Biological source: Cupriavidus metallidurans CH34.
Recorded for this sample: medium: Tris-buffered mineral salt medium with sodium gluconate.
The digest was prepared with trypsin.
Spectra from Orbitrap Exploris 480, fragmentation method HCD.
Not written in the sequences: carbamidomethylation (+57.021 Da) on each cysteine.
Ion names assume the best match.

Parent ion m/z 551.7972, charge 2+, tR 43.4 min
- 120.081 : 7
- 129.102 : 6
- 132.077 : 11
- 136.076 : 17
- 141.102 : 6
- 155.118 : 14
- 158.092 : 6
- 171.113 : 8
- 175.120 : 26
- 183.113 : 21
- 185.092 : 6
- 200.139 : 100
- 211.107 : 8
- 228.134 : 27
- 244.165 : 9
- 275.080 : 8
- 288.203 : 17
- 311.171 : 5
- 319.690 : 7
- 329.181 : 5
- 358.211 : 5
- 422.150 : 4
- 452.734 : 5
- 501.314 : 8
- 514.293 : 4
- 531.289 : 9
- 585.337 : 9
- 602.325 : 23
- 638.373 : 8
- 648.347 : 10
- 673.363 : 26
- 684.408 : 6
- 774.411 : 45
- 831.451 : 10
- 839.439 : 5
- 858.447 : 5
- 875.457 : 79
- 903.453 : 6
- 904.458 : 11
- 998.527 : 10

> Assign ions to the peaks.
y1-NH3 = 158.09; y1 = 175.12; a2 = 200.14; b2-NH3 = 211.11; b2 = 228.13; y2 = 288.20; b3-H2O = 311.17; b3 = 329.18; y4 = 531.29; y5 = 602.33; y6 = 673.36; y7 = 774.41; y8 = 875.46

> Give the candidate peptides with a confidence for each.
NLTTAANELR (confident, 99%)

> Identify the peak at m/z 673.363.
Peak at m/z 673.363, assigned y6: the last 6 residues (AANELR), charge 1+.

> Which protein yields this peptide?
Transcriptional regulator, LysR family (Rmet_5424, Q1LC43), residues 21 to 30.

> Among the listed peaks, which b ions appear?
b2 and b3.

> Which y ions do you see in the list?
y1, y2, y4, y5, y6, y7 and y8.